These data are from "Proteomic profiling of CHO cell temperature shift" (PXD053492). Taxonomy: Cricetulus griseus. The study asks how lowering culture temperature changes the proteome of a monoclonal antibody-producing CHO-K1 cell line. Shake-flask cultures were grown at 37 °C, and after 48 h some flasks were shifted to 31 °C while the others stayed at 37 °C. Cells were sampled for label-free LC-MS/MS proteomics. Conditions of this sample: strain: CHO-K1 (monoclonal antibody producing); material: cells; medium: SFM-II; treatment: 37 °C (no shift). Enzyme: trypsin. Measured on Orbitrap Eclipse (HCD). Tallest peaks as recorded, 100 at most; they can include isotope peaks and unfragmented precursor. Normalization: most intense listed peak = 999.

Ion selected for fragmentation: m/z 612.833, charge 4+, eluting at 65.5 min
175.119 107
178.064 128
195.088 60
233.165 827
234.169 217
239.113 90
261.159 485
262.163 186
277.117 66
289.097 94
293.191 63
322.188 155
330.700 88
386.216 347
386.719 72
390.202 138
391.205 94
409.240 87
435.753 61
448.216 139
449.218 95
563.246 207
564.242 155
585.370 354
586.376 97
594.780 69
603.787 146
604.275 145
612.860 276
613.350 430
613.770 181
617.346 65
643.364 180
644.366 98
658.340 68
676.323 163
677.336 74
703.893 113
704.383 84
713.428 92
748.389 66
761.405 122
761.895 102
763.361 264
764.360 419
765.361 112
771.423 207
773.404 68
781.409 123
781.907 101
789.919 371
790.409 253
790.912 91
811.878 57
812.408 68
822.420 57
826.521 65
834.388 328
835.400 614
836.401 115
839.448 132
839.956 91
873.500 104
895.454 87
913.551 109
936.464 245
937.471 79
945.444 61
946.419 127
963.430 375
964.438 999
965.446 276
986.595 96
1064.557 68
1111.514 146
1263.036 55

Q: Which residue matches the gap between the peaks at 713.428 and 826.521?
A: For a gap of 113.093, the match is leucine or isoleucine (L/I), with residue mass 113.084.

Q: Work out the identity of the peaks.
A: 175.12 is y1; 585.37 is y5; 293.19 is y5²⁺; 713.43 is y6; 826.52 is y7; 913.55 is y8; 703.89 is y12²⁺; 761.41 is y13²⁺; 789.92 is y14²⁺; 839.45 is y15²⁺; 322.19 is b3; 643.36 is b6; 771.42 is b7; 386.22 is b7²⁺; 435.75 is b8²⁺; 781.41 is y14-NH3²⁺; 386.72 is b7²⁺+i; 586.38 is y5+i; 644.37 is b6+i; 781.91 is y14-NH3²⁺+i; 839.96 is y15²⁺+i

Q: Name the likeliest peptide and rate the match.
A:
1. IAHHLAQVGDELNHSIQPTLVR [almost certain]
Likely also present: LFEASIDTGDR (2+, m/z 612.29): 261.16 is b2; 390.20 is b3; 448.22 is y4; 563.25 is y5; 676.32 is y6; 763.36 is y7